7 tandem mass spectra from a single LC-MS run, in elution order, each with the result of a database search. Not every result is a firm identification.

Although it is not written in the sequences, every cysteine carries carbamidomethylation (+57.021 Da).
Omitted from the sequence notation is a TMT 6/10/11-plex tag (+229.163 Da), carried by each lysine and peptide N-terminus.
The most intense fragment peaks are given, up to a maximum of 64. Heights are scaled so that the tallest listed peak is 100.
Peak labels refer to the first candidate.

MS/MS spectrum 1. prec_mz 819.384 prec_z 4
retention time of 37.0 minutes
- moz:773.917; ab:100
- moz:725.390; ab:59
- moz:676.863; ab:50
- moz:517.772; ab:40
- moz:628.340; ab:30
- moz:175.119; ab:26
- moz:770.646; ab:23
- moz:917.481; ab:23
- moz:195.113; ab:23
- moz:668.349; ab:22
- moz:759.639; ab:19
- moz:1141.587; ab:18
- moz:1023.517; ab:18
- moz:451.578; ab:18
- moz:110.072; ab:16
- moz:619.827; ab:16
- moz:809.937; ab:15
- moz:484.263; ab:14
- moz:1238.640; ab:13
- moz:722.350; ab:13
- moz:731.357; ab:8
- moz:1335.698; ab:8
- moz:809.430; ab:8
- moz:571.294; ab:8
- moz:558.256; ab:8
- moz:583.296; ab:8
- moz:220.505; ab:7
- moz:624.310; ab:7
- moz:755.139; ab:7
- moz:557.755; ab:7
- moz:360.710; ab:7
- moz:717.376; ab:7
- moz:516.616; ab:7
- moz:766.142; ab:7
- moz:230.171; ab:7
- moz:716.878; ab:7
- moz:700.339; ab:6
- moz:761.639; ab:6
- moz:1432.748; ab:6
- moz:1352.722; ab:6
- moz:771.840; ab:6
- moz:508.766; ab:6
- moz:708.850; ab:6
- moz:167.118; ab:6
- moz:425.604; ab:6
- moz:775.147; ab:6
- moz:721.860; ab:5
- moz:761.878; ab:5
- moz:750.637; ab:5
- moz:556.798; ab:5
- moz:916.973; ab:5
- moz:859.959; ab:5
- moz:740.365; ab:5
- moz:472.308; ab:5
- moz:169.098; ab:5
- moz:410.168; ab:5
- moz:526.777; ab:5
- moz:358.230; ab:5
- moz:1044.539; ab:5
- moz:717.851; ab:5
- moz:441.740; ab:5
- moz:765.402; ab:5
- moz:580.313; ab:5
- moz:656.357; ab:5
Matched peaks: y1 +R at 175.119; y5 at 583.296; y11++ at 628.340; y12 +P at 1352.722; y12++ at 676.863; y12+++ at 451.578; y13++ +P at 725.390; y14++ +P at 773.917; y15++ +A at 809.430; y16++ +T at 859.959; y17++ +N at 916.973; b1 +Q at 358.230; y9-NH3 at 1044.539; y10-NH3 at 1141.587; y10-NH3++ at 571.294; y11-NH3 at 1238.640; y11-NH3++ at 619.827; y12-NH3 at 1335.698; y12-NH3++ at 668.349; y13-NH3 at 1432.748; y13-NH3++ at 716.878; y14-NH3++ at 765.402; b4-H3PO4++ at 360.710; internal-PP-CO at 167.118; internal-AP at 169.098; internal-PP at 195.113; imm(H) at 110.072; intact tag at 230.171; y13-NH3++ 13C at 717.376; y15++ 13C at 809.937
Assignment: QRS[Phospho]HSGTS[Phospho]PDNTAPPPPPPRPQPSHSR
P(correct): 0.40
Next best: QRS[Phospho]HS[Phospho]GTSPDNTAPPPPPPRPQPSHSR - 0.15; QRSHSGT[Phospho]S[Phospho]PDNTAPPPPPPRPQPSHSR - 0.10; QRS[Phospho]HSGT[Phospho]SPDNTAPPPPPPRPQPSHSR - 0.10

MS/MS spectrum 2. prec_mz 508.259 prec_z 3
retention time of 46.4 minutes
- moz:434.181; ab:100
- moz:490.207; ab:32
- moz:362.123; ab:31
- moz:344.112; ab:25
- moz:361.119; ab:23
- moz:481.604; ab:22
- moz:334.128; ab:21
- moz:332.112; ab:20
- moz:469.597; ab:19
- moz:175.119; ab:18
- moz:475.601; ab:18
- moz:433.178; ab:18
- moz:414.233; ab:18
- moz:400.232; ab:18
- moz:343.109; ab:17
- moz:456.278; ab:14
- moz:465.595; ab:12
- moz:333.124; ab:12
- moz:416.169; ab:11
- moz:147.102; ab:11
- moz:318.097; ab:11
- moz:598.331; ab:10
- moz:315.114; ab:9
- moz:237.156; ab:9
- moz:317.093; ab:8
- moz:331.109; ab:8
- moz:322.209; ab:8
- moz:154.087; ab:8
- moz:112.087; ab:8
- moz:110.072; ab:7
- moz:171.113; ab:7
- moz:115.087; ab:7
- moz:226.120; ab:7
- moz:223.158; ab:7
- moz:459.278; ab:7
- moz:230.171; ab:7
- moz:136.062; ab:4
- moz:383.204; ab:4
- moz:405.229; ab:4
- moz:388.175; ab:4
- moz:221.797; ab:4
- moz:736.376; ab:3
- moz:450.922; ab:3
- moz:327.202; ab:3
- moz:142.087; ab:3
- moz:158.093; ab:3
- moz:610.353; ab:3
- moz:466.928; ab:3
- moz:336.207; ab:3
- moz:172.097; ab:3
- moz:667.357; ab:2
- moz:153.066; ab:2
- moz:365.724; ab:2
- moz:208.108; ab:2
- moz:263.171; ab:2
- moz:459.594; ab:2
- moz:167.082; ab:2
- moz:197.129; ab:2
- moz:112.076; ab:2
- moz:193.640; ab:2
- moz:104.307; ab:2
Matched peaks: y1 +R at 175.119; y3 +PQ at 400.232; y5 +PT at 598.331; b1++ +R at 193.640; b2++ +S at 237.156; b4++ +PT at 336.207; y1-NH3 at 158.093; y3-NH3 at 383.204; y6-H3PO4 at 667.357; b2-NH3 at 456.278; b4-H2O++ at 327.202; b6-H3PO4++ at 414.233; p-H3PO4+++ at 475.601; imm(R-NH3) at 112.087; intact tag at 230.171
Assignment: RSPTSS[Phospho]PTPQR
P(correct): 0.80
Next best: RSPTS[Phospho]SPTPQR - 0.10; RSPT[Phospho]SSPTPQR - 0.05

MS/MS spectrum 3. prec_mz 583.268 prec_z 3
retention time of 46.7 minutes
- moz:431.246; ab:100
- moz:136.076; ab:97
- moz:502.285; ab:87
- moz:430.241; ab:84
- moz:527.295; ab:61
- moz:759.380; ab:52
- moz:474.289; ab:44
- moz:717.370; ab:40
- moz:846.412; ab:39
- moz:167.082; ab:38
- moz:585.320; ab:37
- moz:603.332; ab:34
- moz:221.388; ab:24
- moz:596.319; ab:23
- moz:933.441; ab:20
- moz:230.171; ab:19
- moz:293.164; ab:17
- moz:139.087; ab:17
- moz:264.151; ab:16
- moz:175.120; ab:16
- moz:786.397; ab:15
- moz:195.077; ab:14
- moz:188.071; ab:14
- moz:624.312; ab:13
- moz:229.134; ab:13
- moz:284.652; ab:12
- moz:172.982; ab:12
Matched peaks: y1 +R at 175.120; y4 +PTG at 430.241; y5 +P at 527.295; y5++ at 264.151; b2 +SN at 431.246; b3 +A at 502.285; b4 +T at 603.332; b5 +N at 717.370; y6-H3PO4 at 596.319; y7-H3PO4 at 759.380; y8-H3PO4 at 846.412; y9-H3PO4 at 933.441; b4-H2O at 585.320; b6-H2O at 786.397; a3 at 474.289; imm(Y) at 136.076; intact tag at 230.171
Assignment: SNATNSSYS[Phospho]PPTGR
P(correct): 0.99

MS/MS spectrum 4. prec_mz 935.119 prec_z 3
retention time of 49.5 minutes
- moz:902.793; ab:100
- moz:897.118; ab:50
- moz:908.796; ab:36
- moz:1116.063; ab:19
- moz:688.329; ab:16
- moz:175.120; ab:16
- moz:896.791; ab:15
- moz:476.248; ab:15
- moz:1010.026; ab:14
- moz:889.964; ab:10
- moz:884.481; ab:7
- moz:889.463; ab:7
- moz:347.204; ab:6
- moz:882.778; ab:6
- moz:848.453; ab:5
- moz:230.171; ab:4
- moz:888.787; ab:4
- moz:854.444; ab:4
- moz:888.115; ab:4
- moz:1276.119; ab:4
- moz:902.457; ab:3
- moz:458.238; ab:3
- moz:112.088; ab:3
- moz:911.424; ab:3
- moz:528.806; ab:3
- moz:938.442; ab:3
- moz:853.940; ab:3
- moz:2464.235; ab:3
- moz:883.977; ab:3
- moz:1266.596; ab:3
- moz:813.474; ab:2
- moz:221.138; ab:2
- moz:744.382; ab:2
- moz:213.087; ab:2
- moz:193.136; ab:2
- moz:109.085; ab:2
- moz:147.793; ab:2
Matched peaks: y1 +R at 175.120; y3 +TA at 347.204; y4 +E at 476.248; y6 +PD at 688.329; b6 at 813.474; y4-H2O at 458.238; y9-H3PO4 at 911.424; b17-NH3++ at 853.940; b18-NH3++ at 889.463; p-H3PO4+++ at 902.457; imm(R-NH3) at 112.088; intact tag at 230.171; b17-NH3++ 13C at 854.444; b18-NH3++ 13C at 889.964
Assignment: GGALREERPGAAGGGASAPGS[Phospho]PDETAR
P(correct): 0.55

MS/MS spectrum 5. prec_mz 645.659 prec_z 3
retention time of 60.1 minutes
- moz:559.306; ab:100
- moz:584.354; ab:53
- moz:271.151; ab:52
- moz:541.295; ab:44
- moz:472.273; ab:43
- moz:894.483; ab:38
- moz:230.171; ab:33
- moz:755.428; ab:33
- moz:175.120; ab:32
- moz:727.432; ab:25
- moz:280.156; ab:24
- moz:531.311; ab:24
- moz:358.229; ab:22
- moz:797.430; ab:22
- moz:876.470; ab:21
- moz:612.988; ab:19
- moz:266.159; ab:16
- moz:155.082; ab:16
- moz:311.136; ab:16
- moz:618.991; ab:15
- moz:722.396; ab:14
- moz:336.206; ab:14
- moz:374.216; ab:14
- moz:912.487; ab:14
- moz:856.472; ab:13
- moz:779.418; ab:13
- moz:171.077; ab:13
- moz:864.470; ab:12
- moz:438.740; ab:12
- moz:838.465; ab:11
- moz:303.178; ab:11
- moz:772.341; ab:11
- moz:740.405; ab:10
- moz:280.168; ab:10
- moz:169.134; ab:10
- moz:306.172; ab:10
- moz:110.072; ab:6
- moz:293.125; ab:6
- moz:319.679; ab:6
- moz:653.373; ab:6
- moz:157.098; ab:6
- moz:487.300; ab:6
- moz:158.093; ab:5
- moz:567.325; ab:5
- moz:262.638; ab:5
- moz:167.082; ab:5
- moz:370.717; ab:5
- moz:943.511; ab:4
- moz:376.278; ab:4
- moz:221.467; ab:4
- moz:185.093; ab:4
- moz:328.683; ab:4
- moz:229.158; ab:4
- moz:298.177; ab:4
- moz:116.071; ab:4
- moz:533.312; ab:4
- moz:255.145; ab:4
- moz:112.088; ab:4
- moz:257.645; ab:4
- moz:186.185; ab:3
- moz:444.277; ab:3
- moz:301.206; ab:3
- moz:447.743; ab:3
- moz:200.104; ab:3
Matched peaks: y1 +R at 175.120; y2 +Q at 303.178; y3 +A at 374.216; y4 +L at 487.300; y5 +P at 584.354; b1 +Q at 358.229; b2 +N at 472.273; b3 +S at 559.306; b5 +PV at 755.428; b6 +T at 856.472; b7 +S at 943.511; y1-NH3 at 158.093; y5-NH3 at 567.325; y6-H3PO4 at 653.373; y7-H3PO4 at 740.405; y8-H3PO4 at 797.430; y9-H3PO4 at 894.483; y9-H3PO4++ at 447.743; b3-H2O at 541.295; b6-H2O at 838.465; a2 at 444.277; a3 at 531.311; a5 at 727.432; internal-PG at 155.082; internal-SP-CO at 157.098; internal-SP-H2O at 167.082; internal-SP at 185.093; internal-AQ at 200.104; internal-PVT-H2O at 280.168; internal-PVT at 298.177; imm(R-NH3) at 112.088; intact tag at 230.171
Assignment: QNSPVTSPGSS[Phospho]PLAQR
P(correct): 0.95

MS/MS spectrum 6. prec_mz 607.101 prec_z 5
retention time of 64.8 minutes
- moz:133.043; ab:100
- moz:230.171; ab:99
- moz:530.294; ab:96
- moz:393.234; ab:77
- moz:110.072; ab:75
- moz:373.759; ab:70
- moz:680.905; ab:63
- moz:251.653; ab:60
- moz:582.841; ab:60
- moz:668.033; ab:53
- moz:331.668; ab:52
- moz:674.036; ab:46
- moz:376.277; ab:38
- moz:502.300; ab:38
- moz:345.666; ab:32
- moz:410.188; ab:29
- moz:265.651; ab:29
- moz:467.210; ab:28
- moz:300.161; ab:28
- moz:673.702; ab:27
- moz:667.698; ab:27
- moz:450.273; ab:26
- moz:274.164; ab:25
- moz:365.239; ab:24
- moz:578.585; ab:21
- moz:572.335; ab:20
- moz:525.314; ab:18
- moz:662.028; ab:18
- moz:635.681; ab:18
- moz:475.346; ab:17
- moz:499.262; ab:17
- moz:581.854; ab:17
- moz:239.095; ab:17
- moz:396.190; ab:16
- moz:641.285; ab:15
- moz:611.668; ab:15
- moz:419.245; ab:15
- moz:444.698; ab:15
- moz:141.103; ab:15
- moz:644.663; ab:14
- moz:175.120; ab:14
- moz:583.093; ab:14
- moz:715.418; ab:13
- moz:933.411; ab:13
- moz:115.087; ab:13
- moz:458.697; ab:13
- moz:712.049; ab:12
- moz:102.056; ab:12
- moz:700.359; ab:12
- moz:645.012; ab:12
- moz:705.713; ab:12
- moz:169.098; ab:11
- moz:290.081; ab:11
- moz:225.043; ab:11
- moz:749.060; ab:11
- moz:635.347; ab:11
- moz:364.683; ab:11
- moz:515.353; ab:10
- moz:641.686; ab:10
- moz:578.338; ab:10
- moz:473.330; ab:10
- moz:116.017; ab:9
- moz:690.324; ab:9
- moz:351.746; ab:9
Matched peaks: y1 +K at 376.277; y4++ +TLR at 373.759; y7++ +STD at 525.314; y8++ +L at 581.854; y10++ +PT at 680.905; y16+++ at 700.359; b1 +Y at 393.234; b2 +H at 530.294; b2++ at 265.651; b3 +C at 690.324; b3++ at 345.666; b4++ +E at 410.188; b5 +N at 933.411; b5++ at 467.210; y2-NH3 at 515.353; y11-H3PO4++ at 715.418; b5-NH3++ at 458.697; a1 at 365.239; a2 at 502.300; internal-PA-CO at 141.103; internal-PA at 169.098; internal-CE at 290.081; imm(E) at 102.056; imm(H) at 110.072; imm(C(cam)) at 133.043; intact tag at 230.171
Assignment: YHCENPASCRS[Phospho]PTLSTDTLRK
P(correct): 0.95

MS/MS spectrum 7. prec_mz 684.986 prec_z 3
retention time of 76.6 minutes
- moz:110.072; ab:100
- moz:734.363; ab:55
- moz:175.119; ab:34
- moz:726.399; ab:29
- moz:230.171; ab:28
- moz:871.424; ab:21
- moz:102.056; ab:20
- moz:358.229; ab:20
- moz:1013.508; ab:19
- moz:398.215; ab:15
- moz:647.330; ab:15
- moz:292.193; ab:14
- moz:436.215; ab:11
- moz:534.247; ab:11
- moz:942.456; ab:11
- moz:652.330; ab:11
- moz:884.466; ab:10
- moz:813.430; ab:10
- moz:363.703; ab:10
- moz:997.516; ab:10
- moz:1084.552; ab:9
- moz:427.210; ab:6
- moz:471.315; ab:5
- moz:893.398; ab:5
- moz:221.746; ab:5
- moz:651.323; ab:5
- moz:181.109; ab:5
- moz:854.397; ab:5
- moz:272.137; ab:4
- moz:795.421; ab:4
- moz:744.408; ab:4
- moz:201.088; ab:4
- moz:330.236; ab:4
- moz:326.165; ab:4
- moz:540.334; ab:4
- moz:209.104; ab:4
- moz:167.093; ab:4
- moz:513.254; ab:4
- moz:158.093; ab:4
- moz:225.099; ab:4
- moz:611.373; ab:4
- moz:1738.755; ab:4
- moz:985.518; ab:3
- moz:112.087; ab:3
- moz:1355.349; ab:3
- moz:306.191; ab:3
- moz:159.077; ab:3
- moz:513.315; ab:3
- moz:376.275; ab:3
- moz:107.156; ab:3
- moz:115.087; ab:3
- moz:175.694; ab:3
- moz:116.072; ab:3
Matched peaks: y1 +R at 175.119; y4 +NMN at 534.247; y5 +L at 647.330; y6 +S at 734.363; y7 +H at 871.424; y7++ at 436.215; y8 +A at 942.456; b1 +Q at 358.229; b2 +L at 471.315; y1-NH3 at 158.093; y2-NH3 at 272.137; y7-NH3 at 854.397; y7-H2O++ at 427.210; b3-H3PO4 at 540.334; b4-H3PO4 at 611.373; b5-H3PO4 at 726.399; b6-H3PO4 at 813.430; b6-H2O at 893.398; b7-H3PO4 at 884.466; b8-H3PO4 at 1013.508; b9-H3PO4 at 1084.552; a1 at 330.236; p-H3PO4+++ at 652.330; internal-SA at 159.077; internal-AH-CO at 181.109; internal-AE at 201.088; internal-AH at 209.104; internal-HS at 225.099; imm(E) at 102.056; imm(H) at 110.072; imm(R-NH3) at 112.087; intact tag at 230.171
Assignment: QLS[Phospho]ADSAEAHSLNMNR
P(correct): 0.98

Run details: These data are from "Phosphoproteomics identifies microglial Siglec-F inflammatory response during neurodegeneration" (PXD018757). Sample: Mus musculus. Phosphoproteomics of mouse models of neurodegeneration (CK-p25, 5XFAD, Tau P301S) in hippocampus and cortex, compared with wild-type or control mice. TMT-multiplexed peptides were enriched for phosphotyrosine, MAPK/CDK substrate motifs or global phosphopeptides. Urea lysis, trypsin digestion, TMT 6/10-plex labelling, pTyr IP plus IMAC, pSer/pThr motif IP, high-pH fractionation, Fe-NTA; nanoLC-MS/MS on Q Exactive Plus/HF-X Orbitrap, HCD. Conditions of this sample: method: TMT labelled, phosphopeptide enrichment, LC-MS/MS. enzyme=trypsin. Ion dissociation was performed by HCD.